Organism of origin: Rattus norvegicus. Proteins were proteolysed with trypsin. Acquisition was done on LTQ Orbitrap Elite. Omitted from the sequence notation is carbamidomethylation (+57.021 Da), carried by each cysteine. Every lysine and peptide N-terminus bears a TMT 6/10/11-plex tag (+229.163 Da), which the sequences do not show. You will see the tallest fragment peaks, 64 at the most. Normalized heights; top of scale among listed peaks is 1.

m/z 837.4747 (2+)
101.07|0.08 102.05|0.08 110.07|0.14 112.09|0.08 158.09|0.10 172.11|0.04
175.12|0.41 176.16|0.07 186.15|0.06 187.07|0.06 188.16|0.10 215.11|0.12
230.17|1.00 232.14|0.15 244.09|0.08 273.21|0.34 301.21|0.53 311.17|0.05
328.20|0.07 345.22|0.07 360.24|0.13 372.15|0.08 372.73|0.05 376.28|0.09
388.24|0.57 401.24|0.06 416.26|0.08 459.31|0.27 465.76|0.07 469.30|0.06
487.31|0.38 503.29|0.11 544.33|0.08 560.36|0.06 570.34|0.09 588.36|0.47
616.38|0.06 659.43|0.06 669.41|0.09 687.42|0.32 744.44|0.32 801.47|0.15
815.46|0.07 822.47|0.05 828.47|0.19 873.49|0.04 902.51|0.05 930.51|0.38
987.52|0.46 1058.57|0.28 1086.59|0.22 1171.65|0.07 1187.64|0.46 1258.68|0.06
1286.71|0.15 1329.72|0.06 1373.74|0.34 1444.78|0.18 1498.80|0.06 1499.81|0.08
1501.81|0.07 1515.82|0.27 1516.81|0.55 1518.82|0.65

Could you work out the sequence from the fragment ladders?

Neutral precursor mass: 1672.935 Da, from m/z 837.4747 at charge 2+.

y series, C-terminal residue first, counted from water plus a proton (19.018):
y1 175.12: +156.10 = R
y2 232.14: +57.02 = G
y3 345.22: +113.08 = L/I
y4 416.26: +71.04 = A
y5 503.29: +87.03 = S
y6 616.38: +113.09 = L/I
y8 873.49: +257.11 = a gap that could be A + W, or E + Q
y(n) 987.52: +114.03 = perhaps N, or G + G
y(n) 1086.59: +99.07 = V
y(n) 1187.64: +101.05 = T
y(n) 1286.71: +99.07 = V
y(n) 1373.74: +87.03 = S
From the end of the y ladder to the whole peptide (MH+): 300.20 = A with the terminal +229.16

b series (read from the N-terminus; start 1.007, a proton):
b1 301.21: +300.20 = A with the terminal +229.16
b2 388.24: +87.03 = S
b3 487.31: +99.07 = V
b4 588.36: +101.05 = T
b5 687.42: +99.06 = V
b6 744.44: +57.02 = G
b7 801.47: +57.03 = G
b8 930.51: +129.04 = E
b9 1058.57: +128.06 = Q
b10 1171.65: +113.08 = L/I
b11 1258.68: +87.03 = S
b12 1329.72: +71.04 = A
Last b ion to whole peptide (MH+, less water): 326.21 = a gap, not read here

ASVTVGGEQISAIGR is the matched peptide, and its calculated mass is 1672.931 Da. The steps do not tell L from I, so the letters chosen there are not shown by the ladders.

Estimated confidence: 99%
Ions assigned:
230.17,intact tag
388.24,b2
301.21,b1
588.36,b4
987.52,y10
1187.64,y12
175.12,y1
487.31,b3
930.51,b8
1373.74,y14
273.21,a1
687.42,b5
744.44,b6
1058.57,b9
459.31,a3
1086.59,y11
828.47,prec-H2O^2
1286.71,y13
801.47,b7
232.14,y2
360.24,a2
215.11,y2-NH3
503.29,y5
158.09,y1-NH3
570.34,b4-H2O
669.41,b5-H2O
101.07,immonium Q
416.26,y4
102.05,immonium E
112.09,immonium R-NH3
244.09,GGE internal
372.15,GGEQ internal
328.20,y3-NH3
1171.65,b10
345.22,y3
187.07,GE internal
616.38,y6
659.43,a5
1329.72,b12
1258.68,b11
560.36,a4
469.30,b3-H2O
372.73,y7^2
902.51,a8
873.49,y8